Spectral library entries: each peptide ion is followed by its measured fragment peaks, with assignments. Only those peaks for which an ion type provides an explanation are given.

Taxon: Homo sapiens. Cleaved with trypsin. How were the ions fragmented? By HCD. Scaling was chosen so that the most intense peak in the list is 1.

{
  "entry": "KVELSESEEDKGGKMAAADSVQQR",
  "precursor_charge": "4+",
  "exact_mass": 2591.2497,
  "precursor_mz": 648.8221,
  "masses": [201.123,217.082,228.170,229.118,303.177,357.213,431.236,470.297,530.304,617.336,636.303,644.318,644.567,644.816,659.312,659.828,686.371,708.326,723.876,732.362,746.021,758.877,759.380,773.406,781.389,789.035,803.399,822.058,845.906,859.916,874.437,902.444,945.474,953.949,1018.472,1031.489,1032.486,1061.986,1076.513,1118.528,1146.516],
  "heights": [0.10,0.11,0.11,0.19,0.13,0.08,0.50,0.08,0.27,0.78,0.08,0.19,0.53,0.62,0.14,0.18,0.16,0.16,0.13,1.00,0.16,0.17,0.17,0.09,0.12,0.32,0.82,0.21,0.10,0.09,0.50,0.13,0.28,0.17,0.08,0.08,0.09,0.24,0.11,0.08,0.13],
  "annotation": ["int LS","int SE","b2","int VE","y2","b3","y3","b4","y4","y5","y18(3+)","precursor-H2O(4+)","precursor-NH3(4+)","precursor-NH3(4+) M+1","b19(3+)","y13(2+)","b6","y20(3+)","y14(2+)","y6","y21(3+)","b14(2+)","b14(2+) M+1","b7","y15(2+)","y22(3+)","y7","y23(3+)","y16(2+)","b16(2+)","y8","b8","y9","y18(2+)","y19(2+)","b9","b9 M+1","y20(2+)","y10","y21(2+)","b10"]
}
Certainty: confident, 99%

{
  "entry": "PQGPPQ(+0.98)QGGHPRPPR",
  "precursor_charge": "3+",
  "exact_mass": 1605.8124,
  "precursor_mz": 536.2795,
  "masses": [127.087,155.081,198.124,226.119,266.116,283.141,311.691,369.224,380.196,437.247,442.237,484.226,492.767,501.274,503.928,530.276,530.606,565.793,614.324,622.390,654.333,662.849,682.849,691.360,746.877,755.389],
  "heights": [0.03,0.02,0.10,0.25,0.01,0.10,0.01,0.04,0.01,0.05,0.16,0.01,0.02,0.06,0.02,0.07,0.12,0.03,0.19,0.01,0.02,0.23,0.06,1.00,0.12,0.23],
  "annotation": ["int GP-CO","int GP","a2","b2","b3-NH3","b3","y5(2+)","y3","b4","y8(2+)","y12(3+)","b10-H2O(2+)","y9-NH3(2+)","y9(2+)","y14(3+)","precursor-H2O(3+)","precursor-NH3(3+)","y10(2+)","y11(2+)","y5","y12-NH3(2+)","y12(2+)","y13-NH3(2+)","y13(2+)","y14-NH3(2+)","y14(2+)"]
}
Certainty: probable, 95%
Other contenders: PQGPPQQ(+0.98)GGHPRPPR, unlikely, 5%